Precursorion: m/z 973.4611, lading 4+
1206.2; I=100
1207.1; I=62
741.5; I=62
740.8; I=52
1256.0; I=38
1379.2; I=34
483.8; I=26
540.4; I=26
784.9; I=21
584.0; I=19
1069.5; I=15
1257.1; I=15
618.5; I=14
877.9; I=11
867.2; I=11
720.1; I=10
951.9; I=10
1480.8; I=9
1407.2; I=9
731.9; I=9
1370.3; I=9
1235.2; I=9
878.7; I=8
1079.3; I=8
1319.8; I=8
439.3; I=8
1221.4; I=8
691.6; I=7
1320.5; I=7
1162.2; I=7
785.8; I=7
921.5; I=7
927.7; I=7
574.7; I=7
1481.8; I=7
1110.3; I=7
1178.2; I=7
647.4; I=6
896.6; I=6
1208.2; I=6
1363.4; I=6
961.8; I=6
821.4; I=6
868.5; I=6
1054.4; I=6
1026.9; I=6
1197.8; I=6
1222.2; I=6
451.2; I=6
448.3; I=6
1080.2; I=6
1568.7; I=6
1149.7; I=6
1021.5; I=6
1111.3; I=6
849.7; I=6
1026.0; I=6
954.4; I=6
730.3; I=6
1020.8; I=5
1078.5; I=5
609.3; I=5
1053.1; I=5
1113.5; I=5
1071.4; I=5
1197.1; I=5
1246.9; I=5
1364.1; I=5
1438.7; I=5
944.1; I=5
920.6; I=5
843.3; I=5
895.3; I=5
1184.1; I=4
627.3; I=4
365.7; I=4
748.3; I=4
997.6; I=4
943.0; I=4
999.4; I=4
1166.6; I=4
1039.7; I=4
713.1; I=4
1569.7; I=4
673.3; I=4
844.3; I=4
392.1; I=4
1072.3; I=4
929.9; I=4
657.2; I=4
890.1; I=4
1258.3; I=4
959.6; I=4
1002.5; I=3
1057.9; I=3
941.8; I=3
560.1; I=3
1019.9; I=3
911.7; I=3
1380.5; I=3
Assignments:
y6 720.1
y7 867.2
y10 1110.3
y12 1370.3
y14^2+ 784.9
y16^2+ 877.9
y22^2+ 1206.2
y23^2+ 1256.0
y24^2+ 1319.8
b1 392.1
b3 560.1
b5 748.3
b6 895.3
b7^2+ 483.8
b8 1079.3
b8^2+ 540.4
b9 1166.6
b12 1480.8
b12^2+ 740.8
b18^2+ 1069.5
b8 iso1 1080.2
y10 iso1 1111.3
b12 iso1 1481.8
Matches:
  (+304.21)-SPASTFALSSQVPDVM(+15.99)VVGEPTLM(+15.99)GGEFGDEDER 99%
PTMs: a TMTpro tag on the N-terminus, oxidation on M16 and oxidation on M24
Calculated mass: 3889.8199 Da
Mass error: -1.2 ppm
Share of listed intensity explained: 40%
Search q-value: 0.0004
Source protein: LIM domain-binding protein 1 (Ldb1, P70662)
Precursor neutral mass: 3889.815 Da
Order not shown by the fragments: P2-A3, S4-T5, P13-V18, G19-E20, P21-T22, L23-M24, G25-E27, G29-R34

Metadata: The specimen is from Mus musculus. Peptides were produced with trypsin as the protease. Spectra were recorded on Orbitrap Fusion Lumos using CID fragmentation. Fragment m/z values are accurate only to about 0.5.